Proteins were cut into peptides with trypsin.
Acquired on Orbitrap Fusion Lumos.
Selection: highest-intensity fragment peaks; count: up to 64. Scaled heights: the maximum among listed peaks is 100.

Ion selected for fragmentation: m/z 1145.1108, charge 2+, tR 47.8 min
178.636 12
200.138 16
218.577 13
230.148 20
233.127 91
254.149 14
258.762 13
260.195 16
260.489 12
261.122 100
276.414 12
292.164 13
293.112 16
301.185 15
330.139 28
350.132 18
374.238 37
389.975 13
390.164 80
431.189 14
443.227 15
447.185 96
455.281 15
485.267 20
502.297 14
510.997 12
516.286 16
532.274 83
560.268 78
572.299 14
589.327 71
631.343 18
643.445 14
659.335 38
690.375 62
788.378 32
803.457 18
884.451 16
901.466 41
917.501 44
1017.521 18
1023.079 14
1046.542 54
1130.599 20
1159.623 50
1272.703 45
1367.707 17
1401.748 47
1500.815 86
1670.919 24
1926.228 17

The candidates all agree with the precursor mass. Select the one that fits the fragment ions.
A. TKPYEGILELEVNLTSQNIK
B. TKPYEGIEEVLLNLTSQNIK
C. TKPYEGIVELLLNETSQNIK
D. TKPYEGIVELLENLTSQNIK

D

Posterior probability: 0.99
Fragment ions:
m/z 230.148: b2
m/z 260.195: y2
m/z 330.139: internal SQN
m/z 350.132: internal YEG
m/z 374.238: y3
m/z 390.164: internal PYE
m/z 431.189: internal TSQN
m/z 447.185: internal PYEG
m/z 455.281: internal IVEL
m/z 485.267: y4-NH3
m/z 502.297: y4
m/z 560.268: internal PYEGI
m/z 572.299: y5-NH3
m/z 589.327: y5
m/z 659.335: internal PYEGIV
m/z 690.375: y6
m/z 803.457: y7
m/z 917.501: y8
m/z 1017.521: b9
m/z 1046.542: y9
m/z 1130.599: b10
m/z 1159.623: y10
m/z 1272.703: y11
m/z 1401.748: y12
m/z 1500.815: y13
m/z 1670.919: y15